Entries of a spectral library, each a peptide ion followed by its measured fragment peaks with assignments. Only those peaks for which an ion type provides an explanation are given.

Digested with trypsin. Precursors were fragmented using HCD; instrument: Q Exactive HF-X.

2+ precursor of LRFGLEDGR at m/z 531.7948
102.057 6 imm E
112.089 6 imm R-NH3
120.083 11 imm F
158.095 10 y1-NH3
175.121 37 y1
215.117 5 y2-NH3
232.143 100 y2
253.169 20 b2-NH3
270.196 7 b2
347.171 8 y3
466.738 4 y8-NH3++
522.786 5 precursor-H2O++
646.325 8 y6
716.418 9 b6
793.395 21 y7
831.447 54 b7
P(correct): 99%

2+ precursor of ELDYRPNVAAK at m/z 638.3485
102.057 16 a1
129.104 82 y1-H2O
130.088 45 y1-NH3
136.078 23 imm Y
147.115 84 y1
215.142 54 a2
218.153 62 y2
225.127 14 b2-H2O
243.137 14 b2
289.191 28 y3
459.768 100 y8++
494.255 16 b8++
573.829 16 y10++
599.360 17 y6
629.343 57 precursor-H2O++
888.434 17 b7
987.501 20 b8
1058.543 46 b9
1101.582 16 a10
1129.579 46 b10
P(correct): 99%

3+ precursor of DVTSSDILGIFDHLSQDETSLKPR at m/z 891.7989
161.094 6 TS-CO internal
171.079 7 TS-H2O internal
187.110 100 a2
189.089 8 TS internal
201.126 4 VT internal
215.106 55 b2
227.178 5 IL internal
272.176 17 y2
298.144 11 b3-H2O
316.154 26 b3
373.140 6 QDE internal
385.177 16 b4-H2O
391.151 15 TSSD internal
400.272 9 y3
403.189 5 b4
472.210 6 b5-H2O
587.240 5 b6-H2O
600.390 4 y5
605.248 11 b6
690.341 3 a7
700.320 5 b7-H2O
701.444 6 y6
705.881 12 y12++
718.335 7 b7
763.387 6 y13++
820.428 6 y22+++
830.486 9 y7
836.931 20 y14++
886.115 3 precursor-NH3+++
912.983 5 y16-H2O++
913.467 4 y16-NH3++
921.983 59 y16++
945.518 5 y8
969.514 5 y17-H2O++
978.527 52 y17++
1035.071 17 y18++
1073.567 4 y9
1092.584 16 y19++
1093.080 24 y19++ 13C
1127.583 4 y20-NH3++
1136.107 25 y20++
1160.605 15 y10
1170.614 5 y21-H2O++
1179.624 31 y21++
1221.637 5 y22-NH3++
1230.145 36 y22++
1273.688 7 y11
1410.740 6 y12
P(correct): 99%

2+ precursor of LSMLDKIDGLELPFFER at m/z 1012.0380
104.055 18 imm M
120.083 5 imm F
175.121 23 y1
201.127 10 b2
219.083 5 SM internal
229.122 4 LD internal
244.132 14 DK internal
304.166 8 y2
314.157 43 b3-H2O
332.168 30 b3
357.219 12 LDK internal
360.163 14 MLD internal
417.258 10 a4
445.254 12 b4
447.194 12 SMLD internal
451.236 7 y3
542.274 5 b5-H2O
560.282 24 b5
670.366 6 b6-H2O
678.336 6 y5-NH3
688.380 19 b6
695.360 75 y5
732.408 30 y12++
783.453 15 b7-H2O
789.922 11 y13++
801.465 43 b7
808.445 34 y6
846.465 11 y14++
911.983 10 y15++
916.491 29 b8
937.490 29 y7
955.498 10 y16++
973.513 6 b9
1003.041 24 precursor-H2O++
1050.578 9 y8
1086.599 9 b10
1107.596 62 y9
1215.646 10 b11
1222.626 100 y10
1328.737 13 b12
1335.713 60 y11
1463.812 18 y12
1578.835 21 y13
1691.908 6 y14
P(correct): 90%

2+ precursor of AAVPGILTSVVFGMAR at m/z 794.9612
115.089 5 a2
120.083 10 imm F
143.084 14 b2
155.084 35 PG internal
171.115 5 AV internal
175.121 9 y1
197.132 14 VP internal
242.153 16 b3
268.169 68 AVP internal
339.206 6 b4
381.255 27 PGIL internal
434.224 16 y4
481.320 5 a6
482.302 12 PGILT internal
509.314 7 b6
569.335 5 PGILTS internal
581.296 21 y5
665.381 20 y13-H2O++
674.385 100 y13++
680.363 36 y6
723.913 10 y14++
779.435 18 y7
866.467 51 y8
967.515 75 y9
1080.600 61 y10
1193.681 10 y11
1250.700 19 y12
1347.760 62 y13
P(correct): 99%